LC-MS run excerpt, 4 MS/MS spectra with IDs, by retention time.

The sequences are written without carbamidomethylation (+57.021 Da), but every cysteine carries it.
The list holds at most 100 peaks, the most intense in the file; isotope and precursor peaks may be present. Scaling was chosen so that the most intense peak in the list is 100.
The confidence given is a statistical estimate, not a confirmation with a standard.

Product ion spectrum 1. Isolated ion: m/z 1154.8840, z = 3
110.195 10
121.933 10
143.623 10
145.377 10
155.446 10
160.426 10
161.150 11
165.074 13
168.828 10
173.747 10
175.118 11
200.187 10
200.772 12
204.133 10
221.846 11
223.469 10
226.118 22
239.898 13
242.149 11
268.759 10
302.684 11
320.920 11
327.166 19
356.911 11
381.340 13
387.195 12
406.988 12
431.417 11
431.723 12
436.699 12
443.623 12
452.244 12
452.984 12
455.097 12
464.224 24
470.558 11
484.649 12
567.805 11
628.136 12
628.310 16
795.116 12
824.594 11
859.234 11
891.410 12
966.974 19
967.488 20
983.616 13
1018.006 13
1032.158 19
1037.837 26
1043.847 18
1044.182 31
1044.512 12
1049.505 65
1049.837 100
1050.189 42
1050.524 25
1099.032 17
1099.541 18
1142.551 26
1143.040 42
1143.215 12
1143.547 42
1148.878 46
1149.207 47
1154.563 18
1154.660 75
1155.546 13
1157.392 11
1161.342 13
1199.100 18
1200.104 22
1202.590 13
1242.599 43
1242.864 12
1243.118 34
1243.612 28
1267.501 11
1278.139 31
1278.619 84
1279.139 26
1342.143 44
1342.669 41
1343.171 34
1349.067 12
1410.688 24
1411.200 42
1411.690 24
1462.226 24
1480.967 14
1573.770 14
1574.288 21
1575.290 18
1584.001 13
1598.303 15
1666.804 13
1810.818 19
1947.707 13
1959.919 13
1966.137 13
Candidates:
  EWPQTHQASISYTGPTERPPNEPEETPVQR selected as M+1: 90%
Theoretical neutral mass: 3460.6284 Da
Intensity explained: 36%
Bond coverage: 11 of 29
Protein: Acylglycerol kinase, mitochondrial (AGK, Q53H12)
Location: 243-272
Residues the ladder does not order: P3-T5, Y12-T13, G14-Q29
Annotation:
175.118	y1+
327.166	internal PQT
464.224	internal PQTH
966.974	y17++
1049.505	y28+++
1049.837	y28+++ iso1
1099.032	y19++
1099.541	y19++ iso1
1142.551	y20++
1148.878	precursor-NH3+++
1149.207	precursor-NH3+++ iso1
1199.100	y21++
1242.599	y22++
1278.139	y23++
1278.619	y11-NH3+
1342.143	y24++
1410.688	y25++
1411.200	y25++ iso1
1411.690	y25++ iso2
1573.770	y28++
1666.804	y29++

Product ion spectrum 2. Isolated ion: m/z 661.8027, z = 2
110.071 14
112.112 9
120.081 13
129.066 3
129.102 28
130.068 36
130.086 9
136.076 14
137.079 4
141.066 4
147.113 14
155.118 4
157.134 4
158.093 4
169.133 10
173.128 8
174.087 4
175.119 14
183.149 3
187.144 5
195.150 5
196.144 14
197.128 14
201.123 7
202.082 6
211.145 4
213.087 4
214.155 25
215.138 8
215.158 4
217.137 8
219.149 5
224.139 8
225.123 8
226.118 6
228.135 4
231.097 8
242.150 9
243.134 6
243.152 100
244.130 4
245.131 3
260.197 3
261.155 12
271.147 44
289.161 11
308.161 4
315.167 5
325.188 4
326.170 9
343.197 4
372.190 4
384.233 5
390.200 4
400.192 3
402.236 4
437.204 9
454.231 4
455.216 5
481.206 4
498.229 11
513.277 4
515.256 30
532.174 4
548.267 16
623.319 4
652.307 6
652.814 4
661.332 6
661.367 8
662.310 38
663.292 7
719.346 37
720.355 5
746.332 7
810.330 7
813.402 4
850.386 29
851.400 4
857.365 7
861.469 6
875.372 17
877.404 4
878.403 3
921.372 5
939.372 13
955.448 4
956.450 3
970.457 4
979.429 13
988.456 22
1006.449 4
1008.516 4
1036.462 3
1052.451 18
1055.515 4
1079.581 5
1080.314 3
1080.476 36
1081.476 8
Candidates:
  QLTEMGFPENR selected as M+1: 90%
Theoretical neutral mass: 1320.6132 Da
Intensity explained: 30%
Bond coverage: 7 of 10
Protein: Ubiquitin-associated domain-containing protein 1 (UBAC1, Q9BSL1)
Location: 199-209
Residues the ladder does not order: Q1-L2, G6-F7, P8-E9
Annotation:
120.081	imm. F
158.093	y1-NH3+
175.119	y1+
214.155	a2+
215.158	a2+ iso1
224.139	b2-H2O+
225.123	b2-NH3+
242.150	b2+
289.161	y2+
325.188	b3-H2O+
326.170	b3-NH3+
343.197	b3+
400.192	y3-H2O+
454.231	b4-H2O+
455.216	b4-NH3+
498.229	y4-NH3+
515.256	y4+
652.307	precursor-H2O++
652.814	precursor-H2O++ iso1
719.346	y6+
720.355	y6+ iso1
850.386	y7+
979.429	y8+
1080.476	y9+
1081.476	y9+ iso1

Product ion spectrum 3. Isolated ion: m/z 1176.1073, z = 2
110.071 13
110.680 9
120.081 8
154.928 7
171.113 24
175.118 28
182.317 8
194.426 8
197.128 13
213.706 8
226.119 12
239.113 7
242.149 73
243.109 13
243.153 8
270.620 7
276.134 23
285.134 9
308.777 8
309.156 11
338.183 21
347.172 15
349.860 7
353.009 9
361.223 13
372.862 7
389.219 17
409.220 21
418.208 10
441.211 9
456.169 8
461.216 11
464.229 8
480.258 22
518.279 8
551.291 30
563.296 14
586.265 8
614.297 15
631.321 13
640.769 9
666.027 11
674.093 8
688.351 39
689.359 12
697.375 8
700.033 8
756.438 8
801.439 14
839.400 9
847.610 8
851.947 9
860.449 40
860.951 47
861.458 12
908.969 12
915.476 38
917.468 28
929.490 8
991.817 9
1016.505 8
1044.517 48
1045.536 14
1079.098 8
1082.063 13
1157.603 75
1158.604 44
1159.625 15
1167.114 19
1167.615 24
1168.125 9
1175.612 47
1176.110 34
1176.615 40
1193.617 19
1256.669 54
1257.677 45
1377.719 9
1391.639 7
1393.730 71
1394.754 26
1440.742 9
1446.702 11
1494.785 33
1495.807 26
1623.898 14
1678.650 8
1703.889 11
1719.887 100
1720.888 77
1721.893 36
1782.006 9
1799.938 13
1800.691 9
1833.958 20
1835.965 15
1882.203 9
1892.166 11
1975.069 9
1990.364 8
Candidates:
  AVAFQNPQTHVIENLHAAAYR selected as M+1: 90%
Theoretical neutral mass: 2349.1978 Da
Intensity explained: 76%
Bond coverage: 18 of 20
Protein: Cytochrome b-c1 complex subunit 2, mitochondrial (UQCRC2, P22695)
Location: 163-183
Residues the ladder does not order: A1-V2, P7-Q8
Annotation:
110.071	imm. H
120.081	imm. F
171.113	b2+
175.118	y1+
226.119	internal PQ
239.113	internal TH
242.149	b3+
243.109	internal QN
243.153	b3+ iso1
276.134	internal FQ
338.183	y2+
347.172	internal AFQ
361.223	a4+
389.219	b4+
409.220	y3+
441.211	internal NPQT
461.216	internal AFQN
480.258	y4+
551.291	y5+
563.296	internal PQTHV
614.297	b6-NH3+
631.321	b6+
688.351	y6+
689.359	y6+ iso1
697.375	y12++
801.439	y7+
839.400	b8-NH3+
851.947	y15-NH3++
860.449	y15++
860.951	y15++ iso1
861.458	y15++ iso2
908.969	y16-NH3++
915.476	y8+
917.468	y16++
1044.517	y9+
1157.603	y10+
1158.604	y10+ iso1
1167.114	precursor-NH3++
1167.615	precursor-NH3++ iso1
1168.125	precursor-NH3++ iso2
1175.612	precursor++
1176.110	precursor++ iso1
1176.615	precursor++ iso2
1193.617	b11+
1256.669	y11+
1257.677	y11+ iso1
1393.730	y12+
1494.785	y13+
1719.887	y15+
1720.888	y15+ iso1
1721.893	y15+ iso2
1799.938	b16+
1833.958	y16+

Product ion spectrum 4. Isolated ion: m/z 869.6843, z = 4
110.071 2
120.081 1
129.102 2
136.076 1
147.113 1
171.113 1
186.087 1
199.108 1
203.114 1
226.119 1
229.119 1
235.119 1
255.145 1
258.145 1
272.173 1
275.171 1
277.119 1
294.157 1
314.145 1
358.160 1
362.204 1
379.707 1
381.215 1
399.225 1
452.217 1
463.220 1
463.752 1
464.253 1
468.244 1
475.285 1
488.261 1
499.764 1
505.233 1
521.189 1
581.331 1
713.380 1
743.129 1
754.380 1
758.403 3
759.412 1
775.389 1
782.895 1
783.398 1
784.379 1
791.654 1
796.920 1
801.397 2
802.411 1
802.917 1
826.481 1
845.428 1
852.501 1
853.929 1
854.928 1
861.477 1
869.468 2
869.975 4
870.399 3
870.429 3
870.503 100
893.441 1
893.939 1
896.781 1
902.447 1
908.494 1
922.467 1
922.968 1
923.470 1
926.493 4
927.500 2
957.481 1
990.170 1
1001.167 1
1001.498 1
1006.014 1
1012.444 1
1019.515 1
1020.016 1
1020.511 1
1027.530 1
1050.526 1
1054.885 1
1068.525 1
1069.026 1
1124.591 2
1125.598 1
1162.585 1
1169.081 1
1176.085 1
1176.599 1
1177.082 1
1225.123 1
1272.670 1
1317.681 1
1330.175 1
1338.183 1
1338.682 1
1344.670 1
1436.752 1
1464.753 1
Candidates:
  ANQPPHGVPQLSLYEHFNSPHPTPAPADISQK selected as M+1: 90%
Theoretical neutral mass: 3473.7117 Da
Intensity explained: 24%
Bond coverage: 15 of 31
Protein: Transcription factor 7 (TCF7, P36402)
Location: 150-181
Residues the ladder does not order: A1-N2, P4-V8, P9-Q10, L11-L13, Y14-E15, F17-H21, P24-A25, P26-D28
Annotation:
110.071	imm. H
120.081	imm. F
129.102	y1-H2O+
136.076	imm. Y
147.113	y1+
171.113	internal PT-CO
186.087	b2+
199.108	internal PT
226.119	internal QP
229.119	internal DI
235.119	internal PH
258.145	y2-NH3+
275.171	y2+
294.157	internal HGV
314.145	b3+
362.204	y3+
379.707	y7++
452.217	internal PAPAD
463.752	y9++
464.253	internal PTPAP
475.285	y4+
488.261	internal PPHGV
758.403	y7+
759.412	y7+ iso1
784.379	b21+++
801.397	b8+
845.428	y16-NH3++
853.929	y16++
908.494	y9-H2O+
922.467	y17++
922.968	y17++ iso1
923.470	y17++ iso2
926.493	y9+
927.500	y9+ iso1
1027.530	y10+
1068.525	y19++
1069.026	y19++ iso1
1124.591	y11+
1125.598	y11+ iso1
1176.085	b21++
1225.123	y22++

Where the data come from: Sampled organism(s): Homo sapiens. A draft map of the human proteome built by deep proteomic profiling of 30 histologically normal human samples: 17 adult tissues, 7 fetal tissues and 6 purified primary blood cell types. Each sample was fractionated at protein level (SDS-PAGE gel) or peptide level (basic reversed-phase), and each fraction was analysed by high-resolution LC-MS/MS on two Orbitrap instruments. Sample details: clinical group: histologically normal; time: adult; material: CD8+ T cells; extract: SDS-PAGE gel protein fractionation; method: gel fractionation, LTQ Orbitrap Elite; fraction: 15. Protease for the digest: trypsin. Ions fragmented via HCD.